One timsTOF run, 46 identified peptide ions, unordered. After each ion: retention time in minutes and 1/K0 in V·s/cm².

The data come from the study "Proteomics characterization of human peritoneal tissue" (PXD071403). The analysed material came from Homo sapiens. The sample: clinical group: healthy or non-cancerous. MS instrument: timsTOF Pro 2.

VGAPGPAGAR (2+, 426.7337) RT 6.0 min; 1/K0 = 0.778
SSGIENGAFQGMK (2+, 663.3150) RT 30.4 min; 1/K0 = 0.940
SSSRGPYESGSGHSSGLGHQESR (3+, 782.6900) RT 5.5 min; 1/K0 = 0.903
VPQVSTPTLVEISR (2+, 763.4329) RT 47.1 min; 1/K0 = 1.019
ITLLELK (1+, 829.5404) RT 41.5 min; 1/K0 = 1.108
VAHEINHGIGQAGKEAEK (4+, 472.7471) RT 6.5 min; 1/K0 = 0.819
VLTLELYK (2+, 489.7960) RT 51.0 min; 1/K0 = 0.858
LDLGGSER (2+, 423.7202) RT 13.7 min; 1/K0 = 0.769
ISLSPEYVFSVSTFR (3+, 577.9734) RT 74.5 min; 1/K0 = 0.864
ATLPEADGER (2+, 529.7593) RT 12.7 min; 1/K0 = 0.849
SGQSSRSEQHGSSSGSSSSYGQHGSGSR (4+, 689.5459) RT 3.6 min; 1/K0 = 0.914
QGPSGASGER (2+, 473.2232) RT 3.1 min; 1/K0 = 0.763
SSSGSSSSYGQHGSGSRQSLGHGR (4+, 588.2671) RT 4.8 min; 1/K0 = 0.818
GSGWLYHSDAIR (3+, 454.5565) RT 33.0 min; 1/K0 = 0.748
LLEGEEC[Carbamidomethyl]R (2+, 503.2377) RT 11.7 min; 1/K0 = 0.829
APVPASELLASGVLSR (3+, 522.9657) RT 62.4 min; 1/K0 = 0.821
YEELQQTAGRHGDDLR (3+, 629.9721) RT 14.8 min; 1/K0 = 0.887
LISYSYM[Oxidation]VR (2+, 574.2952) RT 32.6 min; 1/K0 = 0.880
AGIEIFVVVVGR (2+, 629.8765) RT 73.3 min; 1/K0 = 0.914
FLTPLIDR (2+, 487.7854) RT 49.4 min; 1/K0 = 0.828
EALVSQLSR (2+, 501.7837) RT 27.9 min; 1/K0 = 0.833
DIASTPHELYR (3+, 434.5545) RT 24.2 min; 1/K0 = 0.797
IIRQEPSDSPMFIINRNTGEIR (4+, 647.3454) RT 45.9 min; 1/K0 = 0.920
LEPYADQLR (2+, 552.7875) RT 27.5 min; 1/K0 = 0.870
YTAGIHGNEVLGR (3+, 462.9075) RT 20.6 min; 1/K0 = 0.755
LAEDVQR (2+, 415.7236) RT 6.7 min; 1/K0 = 0.757
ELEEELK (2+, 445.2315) RT 16.3 min; 1/K0 = 0.809
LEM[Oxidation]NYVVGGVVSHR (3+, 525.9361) RT 27.2 min; 1/K0 = 0.820
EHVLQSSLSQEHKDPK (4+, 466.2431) RT 12.8 min; 1/K0 = 0.789
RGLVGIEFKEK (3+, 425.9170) RT 24.3 min; 1/K0 = 0.776
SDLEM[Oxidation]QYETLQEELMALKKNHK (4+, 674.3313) RT 63.9 min; 1/K0 = 0.875
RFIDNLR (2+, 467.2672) RT 21.3 min; 1/K0 = 0.825
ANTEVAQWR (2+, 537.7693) RT 20.6 min; 1/K0 = 0.839
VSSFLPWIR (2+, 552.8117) RT 70.9 min; 1/K0 = 0.860
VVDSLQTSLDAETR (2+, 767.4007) RT 31.0 min; 1/K0 = 1.003
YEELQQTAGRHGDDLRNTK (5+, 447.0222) RT 12.3 min; 1/K0 = 0.751
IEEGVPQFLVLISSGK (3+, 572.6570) RT 81.5 min; 1/K0 = 0.866
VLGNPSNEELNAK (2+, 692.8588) RT 19.9 min; 1/K0 = 0.986
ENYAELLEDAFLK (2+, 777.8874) RT 84.8 min; 1/K0 = 1.028
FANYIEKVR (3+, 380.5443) RT 26.0 min; 1/K0 = 0.724
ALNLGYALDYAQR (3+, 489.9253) RT 61.3 min; 1/K0 = 0.813
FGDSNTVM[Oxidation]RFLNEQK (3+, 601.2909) RT 45.8 min; 1/K0 = 0.834
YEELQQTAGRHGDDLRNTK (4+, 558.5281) RT 12.3 min; 1/K0 = 0.823
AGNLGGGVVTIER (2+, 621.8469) RT 31.4 min; 1/K0 = 0.948
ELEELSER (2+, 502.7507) RT 17.5 min; 1/K0 = 0.828
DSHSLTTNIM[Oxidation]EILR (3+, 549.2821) RT 61.9 min; 1/K0 = 0.820